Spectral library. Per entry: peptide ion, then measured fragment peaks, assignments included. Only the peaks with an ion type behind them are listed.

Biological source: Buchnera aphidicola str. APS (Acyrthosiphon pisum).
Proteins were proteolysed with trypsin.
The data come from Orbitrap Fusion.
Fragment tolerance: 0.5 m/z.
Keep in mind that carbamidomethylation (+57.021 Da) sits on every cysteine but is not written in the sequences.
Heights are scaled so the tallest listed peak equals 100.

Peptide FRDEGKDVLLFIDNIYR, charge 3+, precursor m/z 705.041
[120.14:35.9] F immonium
[136.14:40.9] Y immonium
[175.22:26.3] y1
[424.62:42.3] b7^2+
[474.39:24.5] b8^2+
[548.34:12.3] b4
[565.37:31.1] y4
[566.37:13.3] y4 M+1
[587.45:22.5] b10^2+
[605.37:13.0] b5
[660.93:15.1] b11^2+
[680.36:40.6] y5
[681.44:19.5] y5 M+1
[733.44:21.8] b6
[793.48:52.7] y6
[794.47:19.8] y6 M+1
[848.48:23.6] b7
[849.50:13.5] b7 M+1
[940.59:100.0] y7
[941.59:37.4] y7 M+1
[947.55:14.7] b8
[1053.66:39.1] y8
[1054.61:24.4] y8 M+1
[1166.75:18.6] y9
Match probability: 0.99

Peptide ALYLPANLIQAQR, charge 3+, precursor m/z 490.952
[136.05:62.7] Y immonium
[157.16:48.7] a2 or y1-H2O
[185.12:27.4] b2
[303.25:12.1] y2
[348.23:16.3] b3
[374.26:54.8] y3
[375.24:9.0] y3 M+1
[461.30:10.9] b4
[484.27:9.5] y4-H2O
[502.32:100.0] y4
[503.27:20.6] y4 M+1
[506.06:24.1] y9^2+
[615.39:48.1] y5
[616.37:16.1] y5 M+1
[728.62:9.1] y6
[743.45:12.1] b7
[842.64:15.5] y7
[913.59:15.8] y8
[1010.67:17.7] y9
Match probability: 0.99